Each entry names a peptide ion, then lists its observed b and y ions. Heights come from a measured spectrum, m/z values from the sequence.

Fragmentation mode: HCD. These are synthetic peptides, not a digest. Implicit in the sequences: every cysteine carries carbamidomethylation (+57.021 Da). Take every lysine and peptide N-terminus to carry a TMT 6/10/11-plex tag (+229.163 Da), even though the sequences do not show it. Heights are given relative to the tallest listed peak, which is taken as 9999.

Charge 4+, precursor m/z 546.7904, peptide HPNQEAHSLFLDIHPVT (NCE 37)
(110.071,9999) = Imm-H
(120.066,300) = y1
(184.118,300) = b1(2+)
(219.134,300) = y2
(289.666,900) = b3(2+)
(316.187,2700) = y3
(348.512,2199) = b7(3+)
(353.695,800) = b4(2+)
(367.229,7099) = b1
(377.523,2300) = b8(3+)
(415.218,400) = b9(3+)
(418.217,1700) = b5(2+)
(453.246,700) = y4
(453.735,2300) = b6(2+)
(464.240,200) = b10(3+)
(522.265,1899) = b7(2+)
(540.277,700) = b12(3+)
(565.781,2500) = b8(2+)
(578.325,400) = b3
(622.323,1000) = b9(2+)
(681.357,600) = y6
(695.857,900) = b10(2+)
(706.383,100) = b4
(752.399,300) = b11(2+)
(794.441,600) = y7
(809.912,2800) = b12(2+)
(835.426,500) = b5
(866.454,200) = b13(2+)
(906.463,1000) = b6
(941.509,500) = y8
(1043.522,100) = b7

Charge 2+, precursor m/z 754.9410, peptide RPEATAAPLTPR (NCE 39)
(175.119,1700) = y1
(272.172,3000) = y2
(373.219,300) = y3
(386.271,7597) = b1
(428.248,500) = b6(2+)
(463.766,3401) = b7(2+)
(512.293,2600) = b8(2+)
(568.835,2500) = b9(2+)
(583.356,1200) = y5
(612.367,1400) = b3
(619.359,1899) = b10(2+)
(654.393,600) = y6
(667.885,700) = b11(2+)
(683.404,300) = b4
(725.430,1400) = y7
(826.478,800) = y8
(855.489,600) = b6
(897.515,2099) = y9
(926.526,3300) = b7
(1026.558,400) = y10
(1123.611,9999) = y11
(1136.662,700) = b9
(1237.710,1300) = b10

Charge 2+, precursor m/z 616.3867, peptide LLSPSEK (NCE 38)
(343.254,9999) = b1
(345.205,500) = y4(2+)
(376.276,5800) = y1
(456.338,5698) = b2
(505.318,1400) = y2
(543.370,5297) = b3
(592.350,1300) = y3
(689.403,8900) = y4
(727.455,400) = b5
(776.435,5497) = y5
(856.498,800) = b6
(889.519,3401) = y6

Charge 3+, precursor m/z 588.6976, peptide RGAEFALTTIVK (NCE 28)
(238.176,100) = y2(2+)
(294.718,400) = y3(2+)
(322.190,700) = b4(2+)
(345.242,300) = y4(2+)
(376.276,4099) = y1
(395.724,400) = b5(2+)
(431.243,2199) = b6(2+)
(475.344,9999) = y2
(487.785,5097) = b7(2+)
(538.309,5497) = b8(2+)
(588.832,5698) = b9(2+)
(645.374,4099) = b10(2+)
(689.476,2500) = y4
(694.909,1300) = b11(2+)
(790.524,1400) = y5
(861.478,600) = b6
(903.608,200) = y6
(974.562,700) = b7
(1075.610,300) = b8
(1176.657,300) = b9

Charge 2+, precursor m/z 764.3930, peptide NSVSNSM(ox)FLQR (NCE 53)
(175.119,9999) = y1
(303.178,1200) = y2
(344.213,6699) = b1
(416.262,800) = y3
(431.245,9701) = b2
(530.314,4499) = b3
(563.330,1000) = y4
(617.346,3100) = b4
(731.389,3401) = b5
(818.421,1600) = b6